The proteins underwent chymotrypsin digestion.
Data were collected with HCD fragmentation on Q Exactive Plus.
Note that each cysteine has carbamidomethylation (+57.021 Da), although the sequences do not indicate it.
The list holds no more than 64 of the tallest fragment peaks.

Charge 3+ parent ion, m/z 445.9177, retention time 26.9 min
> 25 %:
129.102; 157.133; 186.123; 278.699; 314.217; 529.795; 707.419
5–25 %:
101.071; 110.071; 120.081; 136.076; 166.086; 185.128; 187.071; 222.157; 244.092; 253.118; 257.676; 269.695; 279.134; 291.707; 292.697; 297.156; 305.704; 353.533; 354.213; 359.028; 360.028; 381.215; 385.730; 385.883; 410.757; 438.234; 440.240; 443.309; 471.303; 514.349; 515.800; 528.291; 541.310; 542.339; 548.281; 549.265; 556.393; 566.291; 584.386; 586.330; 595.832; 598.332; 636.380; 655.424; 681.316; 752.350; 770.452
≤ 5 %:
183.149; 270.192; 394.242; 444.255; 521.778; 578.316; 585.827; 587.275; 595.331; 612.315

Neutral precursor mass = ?
The neutral mass is 1334.731 Da, from (m/z − 1.00728) × 3.

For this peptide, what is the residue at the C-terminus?
F, phenylalanine.

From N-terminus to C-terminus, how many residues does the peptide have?
Number of residues: 12.

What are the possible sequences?
RKSVLADQGKSF
Conf.: 99%
Could also be: none

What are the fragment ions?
[(101.071, "imm(Q)"), (120.081, "imm(F)"), (166.086, "y1"), (253.118, "y2"), (292.697, "b5++"), (381.215, "y3"), (385.730, "b7++"), (438.234, "y4"), (440.240, "prec-NH3+++"), (443.309, "a4"), (471.303, "b4"), (548.281, "y5-H2O"), (549.265, "y5-NH3"), (556.393, "a5"), (566.291, "y5"), (584.386, "b5"), (585.827, "b11++"), (586.330, "b11++ isotope"), (655.424, "b6"), (681.316, "y6"), (752.350, "y7"), (770.452, "b7")]

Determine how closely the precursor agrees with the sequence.
With a calculated m/z of 445.9175, the error comes to +0.5 ppm.

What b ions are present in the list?
b4, b5, b6, b7 and b11.

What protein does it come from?
Bcl-2-associated transcription factor 1 (BCLAF1, Q9NYF8), residues 412 to 423.

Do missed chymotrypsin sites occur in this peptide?
Count: 1. Location: after L5.